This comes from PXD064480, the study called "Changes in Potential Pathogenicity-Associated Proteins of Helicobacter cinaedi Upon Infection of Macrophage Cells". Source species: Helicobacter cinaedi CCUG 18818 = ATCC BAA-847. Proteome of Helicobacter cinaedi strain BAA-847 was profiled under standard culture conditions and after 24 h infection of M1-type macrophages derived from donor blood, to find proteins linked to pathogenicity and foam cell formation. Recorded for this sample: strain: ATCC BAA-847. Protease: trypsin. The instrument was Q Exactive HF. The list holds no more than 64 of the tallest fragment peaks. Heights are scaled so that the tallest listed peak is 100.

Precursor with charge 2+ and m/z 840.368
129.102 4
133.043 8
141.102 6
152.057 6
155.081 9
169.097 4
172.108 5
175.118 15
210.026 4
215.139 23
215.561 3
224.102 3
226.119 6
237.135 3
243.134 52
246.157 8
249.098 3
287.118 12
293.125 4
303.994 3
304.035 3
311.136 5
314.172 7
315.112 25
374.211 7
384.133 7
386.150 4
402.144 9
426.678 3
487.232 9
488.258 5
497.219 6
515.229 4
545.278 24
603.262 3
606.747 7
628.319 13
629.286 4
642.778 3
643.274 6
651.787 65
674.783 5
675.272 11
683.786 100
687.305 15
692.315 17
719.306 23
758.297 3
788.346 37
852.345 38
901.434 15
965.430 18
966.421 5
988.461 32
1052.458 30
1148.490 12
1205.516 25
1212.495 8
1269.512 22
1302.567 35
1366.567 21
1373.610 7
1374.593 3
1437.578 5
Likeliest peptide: LEAPGC(cam)SLC(cam)M(ox)GNQAR
Match confidence: near certain
Molecular formula: C65H110N22O24S3
Share of listed intensity explained: 88%
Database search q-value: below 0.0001
Protein: Aconitate hydratase B (acnB, A0AAI8QH17)
Location: 768-782
Protein's organism: Helicobacter cinaedi
Interpreted peaks:
y12++: 683.79
y12-CH4SO++: 651.79
b2: 243.13
y7: 852.35
y7-CH4SO: 788.35
y12-CH4SO: 1302.57
y9-CH4SO: 988.46
y9: 1052.46
y11-CH4SO: 1205.52
internal-PGC(cam): 315.11
y5: 545.28
a2: 215.14
y13++: 719.31
y11: 1269.51
y12: 1366.57
y8: 965.43
y6: 692.32
y8-CH4SO: 901.43
y1: 175.12
y13-CH4SO++: 687.31
y6-CH4SO: 628.32
y10-CH4SO: 1148.49
y12-NH3++: 675.27
internal-PG: 155.08
internal-PGC(cam)S: 402.14
y10: 1212.50
imm(C(cam)): 133.04
y2: 246.16
b3: 314.17
y13-CH4SO: 1373.61
y3: 374.21
y10++: 606.75
internal-APG: 226.12
internal-AP-CO: 141.10
y4: 488.26
y12-H2O++: 674.78
internal-AP: 169.10
internal-APGC(cam): 386.15
internal-PGC(cam)SL: 515.23
y7++: 426.68